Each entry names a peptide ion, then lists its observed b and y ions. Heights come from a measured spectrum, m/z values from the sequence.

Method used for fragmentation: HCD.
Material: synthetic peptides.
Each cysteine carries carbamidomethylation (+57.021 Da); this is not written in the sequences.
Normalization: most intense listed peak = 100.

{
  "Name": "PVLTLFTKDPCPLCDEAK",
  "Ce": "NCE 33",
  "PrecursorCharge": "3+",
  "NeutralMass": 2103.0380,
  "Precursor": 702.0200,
  "msms": [[147.113,10,"y1"],[197.128,100,"b2"],[218.150,18,"y2"],[310.213,42,"b3"],[347.193,7,"y3"],[411.260,15,"b4"],[416.697,6,"y7++"],[462.219,7,"y4"],[496.712,2,"y8++"],[508.295,4,"b9++"],[524.344,4,"b5"],[545.239,10,"y9++"],[556.821,1,"b10++"],[602.752,1,"y10++"],[622.250,13,"y5"],[636.836,1,"b11++"],[666.800,6,"y11++"],[671.413,2,"b6"],[717.324,7,"y12++"],[735.334,5,"y6"],[790.858,11,"y13++"],[821.920,1,"b14++"],[832.387,49,"y7"],[847.400,7,"y14++"],[897.924,11,"y15++"],[954.466,16,"y16++"],[992.418,4,"y8"],[1004.000,4,"y17++"],[1015.582,5,"b9"],[1089.470,45,"y9"],[1204.497,16,"y10"],[1272.666,1,"b11"],[1332.592,5,"y11"],[1433.640,5,"y12"],[1580.708,2,"y13"]]
}

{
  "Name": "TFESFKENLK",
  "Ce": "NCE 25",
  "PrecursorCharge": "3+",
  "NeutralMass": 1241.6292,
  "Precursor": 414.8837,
  "msms": [[147.113,10,"y1"],[249.123,17,"b2"],[260.197,4,"y2"],[316.192,2,"y5++"],[374.240,2,"y3"],[389.727,7,"y6++"],[433.243,25,"y7++"],[497.764,82,"y8++"],[503.282,8,"y4"],[571.298,100,"y9++"],[631.377,6,"y5"],[778.446,3,"y6"],[865.478,11,"y7"]]
}

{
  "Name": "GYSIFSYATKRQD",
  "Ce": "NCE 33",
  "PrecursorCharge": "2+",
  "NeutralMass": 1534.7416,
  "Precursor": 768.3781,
  "msms": [[134.045,1,"y1"],[221.092,34,"b2"],[262.103,2,"y2"],[308.124,77,"b3"],[359.696,2,"y6++"],[418.204,16,"y3"],[421.208,7,"b4"],[441.227,7,"y7++"],[484.743,15,"y8++"],[546.299,11,"y4"],[558.278,38,"y9++"],[568.277,2,"b5"],[614.820,15,"y10++"],[637.830,2,"b11++"],[647.347,28,"y5"],[655.309,2,"b6"],[658.336,26,"y11++"],[701.859,3,"b12++"],[718.384,45,"y6"],[739.867,2,"y12++"],[881.448,38,"y7"],[968.480,94,"y8"],[1115.548,100,"y9"],[1228.632,11,"y10"],[1274.653,1,"b11"],[1315.664,14,"y11"]]
}

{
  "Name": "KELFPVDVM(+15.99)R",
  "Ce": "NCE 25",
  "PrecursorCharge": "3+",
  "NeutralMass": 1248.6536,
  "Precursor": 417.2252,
  "msms": [[175.119,2,"y1"],[211.115,3,"y3++"],[258.145,4,"b2"],[259.652,1,"b4++"],[268.628,3,"y4++"],[308.179,17,"b5++"],[322.154,7,"y2"],[366.689,16,"y6++"],[371.229,7,"b3"],[415.226,1,"b7++"],[421.223,14,"y3"],[440.223,1,"y7++"],[518.297,100,"b4"],[536.250,93,"y4"],[615.350,18,"b5"],[635.318,12,"y5"],[714.419,2,"b6"],[732.371,3,"y6"],[829.445,3,"b7"]]
}

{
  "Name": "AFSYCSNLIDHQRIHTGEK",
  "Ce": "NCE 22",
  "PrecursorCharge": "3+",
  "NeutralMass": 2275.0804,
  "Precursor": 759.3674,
  "msms": [[219.113,25,"b2"],[306.145,11,"b3"],[333.177,4,"y3"],[553.297,7,"y9++"],[610.810,6,"y10++"],[667.352,5,"y11++"],[780.916,8,"y13++"],[824.432,27,"y14++"],[904.447,40,"y15++"],[985.979,29,"y16++"],[1029.495,100,"y17++"],[1065.495,4,"b18++"]]
}

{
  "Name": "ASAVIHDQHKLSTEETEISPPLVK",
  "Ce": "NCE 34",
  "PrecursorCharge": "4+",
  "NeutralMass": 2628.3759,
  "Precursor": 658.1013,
  "msms": [[147.113,21,"y1"],[159.076,15,"b2"],[230.114,8,"b3"],[246.181,10,"y2"],[277.189,14,"y5++"],[320.705,4,"y6++"],[329.182,21,"b4"],[359.265,4,"y3"],[456.318,27,"y4"],[553.371,100,"y5"],[579.325,7,"b6"],[600.828,7,"b11++"],[626.306,11,"b17+++"],[640.403,86,"y6"],[644.344,6,"b12++"],[671.859,4,"y12++"],[694.352,14,"b7"],[694.868,6,"b13++"],[753.487,38,"y7"],[759.389,23,"b14++"],[795.408,4,"b22+++"],[822.410,6,"b8"],[823.910,21,"b15++"],[874.434,14,"b16++"],[882.529,9,"y8"],[938.955,23,"b17++"],[959.469,12,"b9"],[1087.540,14,"b20++"]]
}

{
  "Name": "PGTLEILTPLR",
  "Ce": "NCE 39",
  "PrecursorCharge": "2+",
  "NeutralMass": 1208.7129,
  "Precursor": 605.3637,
  "msms": [[155.081,93,"b2"],[175.119,100,"y1"],[256.129,85,"b3"],[369.213,20,"b4"],[385.256,34,"y3"],[486.303,36,"y4"],[498.256,24,"b5"],[599.388,65,"y5"],[712.472,65,"y6"],[841.514,81,"y7"],[954.598,28,"y8"],[1055.646,15,"y9"],[1112.667,41,"y10"]]
}

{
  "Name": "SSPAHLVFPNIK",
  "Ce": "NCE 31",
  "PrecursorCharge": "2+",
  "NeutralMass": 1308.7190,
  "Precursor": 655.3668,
  "msms": [[147.113,29,"y1"],[175.071,8,"b2"],[260.197,18,"y2"],[272.124,5,"b3"],[343.161,7,"b4"],[374.240,6,"y3"],[468.751,5,"b9++"],[471.293,82,"y4"],[480.220,25,"b5"],[484.290,73,"y8++"],[519.808,8,"y9++"],[525.772,4,"b10++"],[568.335,100,"y10++"],[582.314,1,"b11++"],[593.304,31,"b6"],[611.851,13,"y11++"],[618.361,47,"y5"],[692.373,31,"b7"],[717.429,58,"y6"],[830.513,57,"y7"],[839.441,34,"b8"],[936.494,1,"b9"],[967.572,25,"y8"],[1038.609,12,"y9"],[1050.537,18,"b10"],[1135.662,9,"y10"],[1163.621,5,"b11"]]
}

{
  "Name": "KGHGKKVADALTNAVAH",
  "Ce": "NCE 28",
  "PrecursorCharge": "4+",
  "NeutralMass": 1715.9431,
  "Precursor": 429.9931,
  "msms": [[156.077,64,"y1"],[163.595,1,"y3++"],[186.124,4,"b2"],[199.113,1,"y4++"],[227.114,59,"y2"],[254.653,2,"b5++"],[256.135,4,"y5++"],[306.659,8,"y6++"],[318.701,2,"b6++"],[323.183,7,"b3"],[326.182,31,"y3"],[331.526,7,"b10+++"],[368.235,2,"b7++"],[369.221,5,"b11+++"],[380.204,2,"b4"],[397.219,39,"y4"],[402.903,4,"b12+++"],[403.753,6,"b8++"],[440.918,2,"b13+++"],[461.267,13,"b9++"],[496.785,100,"b10++"],[508.299,6,"b5"],[511.262,41,"y5"],[553.327,68,"b11++"],[603.851,16,"b12++"],[612.310,25,"y6"],[660.873,11,"b13++"],[696.391,5,"b14++"],[735.462,3,"b7"],[806.500,3,"b8"],[921.526,2,"b9"],[992.564,1,"b10"]]
}

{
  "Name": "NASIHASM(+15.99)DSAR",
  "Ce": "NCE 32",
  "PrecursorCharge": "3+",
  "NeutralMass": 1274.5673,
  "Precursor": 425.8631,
  "msms": [[175.119,53,"y1"],[186.087,29,"b2"],[246.156,39,"y2"],[333.188,100,"y3"],[445.693,97,"y8++"],[448.215,90,"y4"],[502.235,27,"y9++"],[545.751,22,"y10++"],[595.250,19,"y5"],[682.282,32,"y6"],[753.320,72,"y7"],[890.378,16,"y8"]]
}

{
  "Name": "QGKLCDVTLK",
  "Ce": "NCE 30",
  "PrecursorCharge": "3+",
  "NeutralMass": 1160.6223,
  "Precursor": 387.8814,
  "msms": [[147.113,100,"y1"],[181.126,2,"y3++"],[186.087,1,"b2"],[230.660,1,"y4++"],[260.197,39,"y2"],[361.245,68,"y3"],[368.189,2,"y6++"],[427.266,20,"b4"],[460.313,22,"y4"],[488.778,2,"y8++"],[575.340,25,"y5"],[702.324,2,"b6"],[735.371,15,"y6"],[848.455,11,"y7"]]
}